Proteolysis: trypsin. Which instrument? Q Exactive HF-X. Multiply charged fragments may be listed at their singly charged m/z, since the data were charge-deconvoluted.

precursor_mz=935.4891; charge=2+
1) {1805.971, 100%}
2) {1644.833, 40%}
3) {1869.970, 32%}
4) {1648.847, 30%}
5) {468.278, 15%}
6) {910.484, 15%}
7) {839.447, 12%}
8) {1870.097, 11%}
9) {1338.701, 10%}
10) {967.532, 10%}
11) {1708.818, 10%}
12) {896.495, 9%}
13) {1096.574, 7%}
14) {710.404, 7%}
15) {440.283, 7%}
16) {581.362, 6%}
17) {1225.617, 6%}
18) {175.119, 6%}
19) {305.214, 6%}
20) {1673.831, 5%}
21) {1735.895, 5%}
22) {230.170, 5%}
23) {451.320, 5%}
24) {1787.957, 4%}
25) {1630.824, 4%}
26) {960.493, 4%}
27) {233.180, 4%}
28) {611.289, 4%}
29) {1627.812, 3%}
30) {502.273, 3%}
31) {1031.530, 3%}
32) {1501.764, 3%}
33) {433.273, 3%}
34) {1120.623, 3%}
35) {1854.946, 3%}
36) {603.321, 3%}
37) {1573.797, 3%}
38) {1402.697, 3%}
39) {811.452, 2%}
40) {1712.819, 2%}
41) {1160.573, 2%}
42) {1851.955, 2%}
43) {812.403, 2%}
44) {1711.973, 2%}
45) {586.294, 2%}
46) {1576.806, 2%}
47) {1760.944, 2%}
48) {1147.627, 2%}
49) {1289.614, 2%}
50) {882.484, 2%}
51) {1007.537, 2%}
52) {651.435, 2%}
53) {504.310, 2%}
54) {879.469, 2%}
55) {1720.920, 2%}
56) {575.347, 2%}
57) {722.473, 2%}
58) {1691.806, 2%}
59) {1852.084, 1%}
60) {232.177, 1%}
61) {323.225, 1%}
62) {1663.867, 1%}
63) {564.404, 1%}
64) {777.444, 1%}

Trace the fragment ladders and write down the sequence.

Precursor record: m/z 935.4891 | charge 2+ | neutral mass 1868.964 Da.

y series from the C-terminal end, starting value H2O + H+ (19.018):
y1 175.119: +156.101 = R
y? 502.273: +327.154 = an unread stretch
y? 603.321: +101.048 = T
y? 960.493: +357.172 = an unread stretch
y? 1031.530: +71.037 = A
y? 1160.573: +129.043 = E
y? 1289.614: +129.041 = E
y? 1402.697: +113.083 = L/I
Interval from the last y ion to the full peptide (MH+): 467.27 = Y with the terminal +304.21

b series, read from the N-terminus, beginning at a proton (1.007):
b1 468.278: +467.271 = Y with the terminal +304.21
b2 581.362: +113.084 = L/I
b3 710.404: +129.042 = E
b4 839.447: +129.043 = E
b5 910.484: +71.037 = A
b6 1007.537: +97.053 = P
b7 1120.623: +113.086 = L/I

Joining the ladders at b 1120.623 and y 603.321: 147.03 = M(+15.99)

From these steps alone: [TMTpro]-YLEEAPLM[Oxidation]T<327.154>R. Mass does not tell L from I, so L stands for either.

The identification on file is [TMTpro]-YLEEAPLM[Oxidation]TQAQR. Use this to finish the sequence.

327.154 Da is QAQ, whose residues add up to 327.154.
Its calculated mass is 1868.963 Da, and the precursor gives 1868.964.

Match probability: 0.99
Fragment matches: y1 = 175.119, intact tag = 305.214, a1 = 440.283, b1 = 468.278, y4 = 502.273, b2 = 581.362, y5-NH3 = 586.294, y5 = 603.321, b3 = 710.404, a4 = 811.452, b4 = 839.447, a5 = 882.484, y8-CH4SO = 896.495, b5 = 910.484, y8 = 960.493, y9-CH4SO = 967.532, b6 = 1007.537, y9 = 1031.530, y10-CH4SO = 1096.574, b7 = 1120.623, y10 = 1160.573, y11-CH4SO = 1225.617, y11 = 1289.614, y12-CH4SO = 1338.701, y12 = 1402.697, prec = 1869.970